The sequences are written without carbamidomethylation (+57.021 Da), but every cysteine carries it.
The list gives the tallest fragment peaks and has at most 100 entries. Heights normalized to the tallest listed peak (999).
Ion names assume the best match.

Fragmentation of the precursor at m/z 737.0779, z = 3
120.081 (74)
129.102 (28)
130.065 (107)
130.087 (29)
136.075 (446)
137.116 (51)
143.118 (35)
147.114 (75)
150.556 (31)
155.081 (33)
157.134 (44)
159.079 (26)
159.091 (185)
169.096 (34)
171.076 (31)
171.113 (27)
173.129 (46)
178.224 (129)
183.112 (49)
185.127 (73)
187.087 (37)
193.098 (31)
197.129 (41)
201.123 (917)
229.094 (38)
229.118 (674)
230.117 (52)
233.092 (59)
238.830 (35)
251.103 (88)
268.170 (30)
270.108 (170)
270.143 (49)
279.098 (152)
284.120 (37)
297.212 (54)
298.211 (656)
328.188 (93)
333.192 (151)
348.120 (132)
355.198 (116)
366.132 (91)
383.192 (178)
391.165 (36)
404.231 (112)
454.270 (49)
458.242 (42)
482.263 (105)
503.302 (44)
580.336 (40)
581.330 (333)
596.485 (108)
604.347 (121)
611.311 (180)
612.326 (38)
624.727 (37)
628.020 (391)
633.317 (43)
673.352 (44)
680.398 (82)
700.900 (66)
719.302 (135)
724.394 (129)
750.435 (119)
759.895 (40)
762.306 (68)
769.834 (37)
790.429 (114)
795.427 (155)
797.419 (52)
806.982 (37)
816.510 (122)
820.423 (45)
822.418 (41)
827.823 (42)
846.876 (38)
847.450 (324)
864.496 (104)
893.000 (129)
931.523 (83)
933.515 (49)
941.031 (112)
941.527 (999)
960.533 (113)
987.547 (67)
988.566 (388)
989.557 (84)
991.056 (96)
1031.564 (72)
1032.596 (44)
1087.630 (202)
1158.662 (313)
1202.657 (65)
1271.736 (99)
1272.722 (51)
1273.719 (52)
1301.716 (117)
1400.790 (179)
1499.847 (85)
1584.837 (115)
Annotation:
* 185.127 = y1 +R(+10.01)
* 298.211 = y2 +I
* 581.330 = y5 +PAD
* 680.398 = y6 +V
* 816.510 = y7 +K(+8.01)
* 931.523 = y8 +D
* 988.566 = y9 +G
* 1087.630 = y10 +V
* 1158.662 = y11 +A
* 1271.736 = y12 +I
* 1400.790 = y13 +E
* 700.900 = y13^2
* 1499.847 = y14 +V
* 750.435 = y14^2
* 806.982 = y15^2 +I
* 864.496 = y16^2 +D
* 893.000 = y17^2 +G
* 941.527 = y18^2 +P
* 628.020 = y18^3
* 991.056 = y19^2 +V
* 229.118 = b2 +DI
* 328.188 = b3 +V
* 482.263 = b5 +PG
* 201.123 = a2
* 454.270 = a5
* 143.118 = int AV-CO
* 155.081 = int PG
* 169.096 = int PA
* 171.113 = int AV
* 197.129 = int VP
* 270.108 = int PGD
* 383.192 = int PGDI
Match: DIVPGDIVEIAVGDK(+8.01)VPADIR(+10.01) (confidence 99%)
Precursor error: -0.1 ppm | Share of listed intensity explained: 56% | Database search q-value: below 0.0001 | Organism: Homo sapiens | Residues whose order the peaks leave open: D1-I2, P17-D19

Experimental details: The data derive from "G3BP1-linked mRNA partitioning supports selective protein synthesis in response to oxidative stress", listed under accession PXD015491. Material from Homo sapiens was analysed. Experimental condition: strain: PC-3; material: cells; extract: streptavidin pull-down of APEX-biotinylated proteins; silac mix: light empty-vector APEX control and heavy APEX-G3BP1. The proteins underwent trypsin digestion. Instrument used: Orbitrap Fusion Lumos. Fragmentation used: HCD.